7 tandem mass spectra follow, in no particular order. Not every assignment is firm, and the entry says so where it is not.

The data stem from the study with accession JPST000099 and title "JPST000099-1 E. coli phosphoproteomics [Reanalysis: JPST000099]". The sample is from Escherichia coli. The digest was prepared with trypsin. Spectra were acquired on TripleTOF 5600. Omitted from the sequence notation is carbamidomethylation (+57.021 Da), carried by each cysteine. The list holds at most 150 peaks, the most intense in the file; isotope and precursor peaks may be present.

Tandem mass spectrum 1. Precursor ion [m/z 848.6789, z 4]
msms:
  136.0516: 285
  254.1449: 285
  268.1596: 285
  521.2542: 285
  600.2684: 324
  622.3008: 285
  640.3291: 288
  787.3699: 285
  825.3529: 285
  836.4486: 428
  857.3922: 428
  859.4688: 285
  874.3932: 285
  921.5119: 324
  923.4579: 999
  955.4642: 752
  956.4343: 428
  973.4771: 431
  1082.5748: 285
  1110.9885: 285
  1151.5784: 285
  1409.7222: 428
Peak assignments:
521.2542  y4
622.3008  y5 +T
836.4486  y7 +TI
923.4579  y8 +S
955.4642  y19^2+
787.3699  b7
874.3932  b8 +S
973.4771  b9 +V
859.4688  y8-CH4SO
956.4343  b9-NH3
1151.5784  b11-H2O
Ranking: {"QSSEQNLSVPVALEAASSIAESAAQSTITM[+15.9949]QAR": "about even, 60%", "another sequence or form": "about even, 40%"}

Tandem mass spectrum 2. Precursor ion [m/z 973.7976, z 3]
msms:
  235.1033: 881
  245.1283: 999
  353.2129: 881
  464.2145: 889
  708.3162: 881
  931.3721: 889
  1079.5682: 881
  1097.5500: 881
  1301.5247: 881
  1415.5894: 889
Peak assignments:
464.2145  y4
235.1033  b2 +YA
931.3721  b8
1301.5247  b12
1415.5894  b13 +N
245.1283  int. PF
Ranking: {"YATDDNNHEGALNVIQAVLDNTSPFNS": "about even, 60%", "another sequence or form": "about even, 40%"}

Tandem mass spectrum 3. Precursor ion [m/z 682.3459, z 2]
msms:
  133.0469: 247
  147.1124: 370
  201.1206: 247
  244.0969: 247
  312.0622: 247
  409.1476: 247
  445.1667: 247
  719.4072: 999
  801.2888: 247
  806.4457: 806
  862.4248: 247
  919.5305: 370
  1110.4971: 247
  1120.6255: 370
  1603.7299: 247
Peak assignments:
147.1124  y1 +K
719.4072  y6
806.4457  y7 +S
919.5305  y8 +L
244.0969  b2 +DQ
445.1667  b4 +SN
Ranking: {"DQSNLSPAQYLK": "highly likely, 90%"}
Modifications: none | Bond coverage: 5 of 11

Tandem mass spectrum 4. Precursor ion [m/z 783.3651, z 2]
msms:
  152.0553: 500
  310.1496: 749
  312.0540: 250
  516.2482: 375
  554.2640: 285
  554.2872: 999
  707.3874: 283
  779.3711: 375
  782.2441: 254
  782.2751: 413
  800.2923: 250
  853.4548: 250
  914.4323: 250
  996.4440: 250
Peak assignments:
310.1496  y3 +PGH
554.2640  y5 +PF
853.4548  y8 +SLV
800.2923  b7
Ranking: {"[-17.0265]-QGITSY[+79.9663]SLVPFPGH": "about even, 45%", "[-17.0265]-QGITS[+79.9663]YSLVPFPGH": "less likely, 25%", "[-17.0265]-QGIT[+79.9663]SYSLVPFPGH": "less likely, 20%"}

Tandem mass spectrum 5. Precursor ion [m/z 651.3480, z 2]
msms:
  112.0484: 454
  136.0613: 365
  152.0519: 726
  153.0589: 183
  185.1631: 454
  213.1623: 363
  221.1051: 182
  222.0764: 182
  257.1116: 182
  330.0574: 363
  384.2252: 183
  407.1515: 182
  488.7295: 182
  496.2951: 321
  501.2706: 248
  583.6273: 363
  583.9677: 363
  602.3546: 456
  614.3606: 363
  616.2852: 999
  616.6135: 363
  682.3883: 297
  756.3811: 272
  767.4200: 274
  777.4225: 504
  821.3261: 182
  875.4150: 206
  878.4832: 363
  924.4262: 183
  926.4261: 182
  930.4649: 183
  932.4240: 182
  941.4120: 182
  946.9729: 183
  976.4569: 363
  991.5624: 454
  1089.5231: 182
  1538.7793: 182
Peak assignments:
875.4150  y8
976.4569  y9 +T
488.7295  y9^2+
1089.5231  y10 +I
213.1623  b2 +VL
614.3606  y7-H3PO4
777.4225  y8-H3PO4
878.4832  y9-H3PO4
991.5624  y10-H3PO4
496.2951  y10-H3PO4^2+
185.1631  a2
602.3546  prec-H3PO4^2+
Ranking: {"VLITYGGGS[+79.9663]VKK": "highly likely, 90%"}
Modifications: phosphorylation on S9 | Bond coverage: 3 of 11

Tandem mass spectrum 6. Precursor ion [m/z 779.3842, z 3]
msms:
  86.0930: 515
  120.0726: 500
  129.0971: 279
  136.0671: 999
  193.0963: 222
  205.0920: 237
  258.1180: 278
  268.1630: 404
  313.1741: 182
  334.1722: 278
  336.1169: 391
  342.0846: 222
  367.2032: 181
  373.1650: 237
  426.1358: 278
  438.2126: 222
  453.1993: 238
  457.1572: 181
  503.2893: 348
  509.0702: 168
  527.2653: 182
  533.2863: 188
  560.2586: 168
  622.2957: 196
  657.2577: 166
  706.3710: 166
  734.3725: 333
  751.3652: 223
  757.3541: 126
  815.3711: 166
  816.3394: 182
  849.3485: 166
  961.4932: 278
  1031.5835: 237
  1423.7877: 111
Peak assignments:
503.2893  y4
961.4932  y9
426.1358  b3 +M[+15.9949]YD
815.3711  b6 +YII
751.3652  b6-CH4SO
Ranking: {"M[+15.9949]YDYIIVGSGLFGAVCANELK": "about even, 60%", "another sequence or form": "about even, 40%"}

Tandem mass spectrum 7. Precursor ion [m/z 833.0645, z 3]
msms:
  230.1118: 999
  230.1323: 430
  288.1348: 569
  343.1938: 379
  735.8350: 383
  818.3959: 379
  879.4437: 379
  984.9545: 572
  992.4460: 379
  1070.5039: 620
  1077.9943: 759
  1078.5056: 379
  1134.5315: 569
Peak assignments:
984.9545  y17^2+
1077.9943  y19^2+ +SV
1134.5315  y20^2+ +I
230.1118  b2 +TQ
343.1938  b3 +I
818.3959  y8-CH4SO
288.1348  int. TW
Ranking: {"TQISVFTWTDAIDHGTEM[+15.9949]TATR": "about even, 60%", "another sequence or form": "about even, 40%"}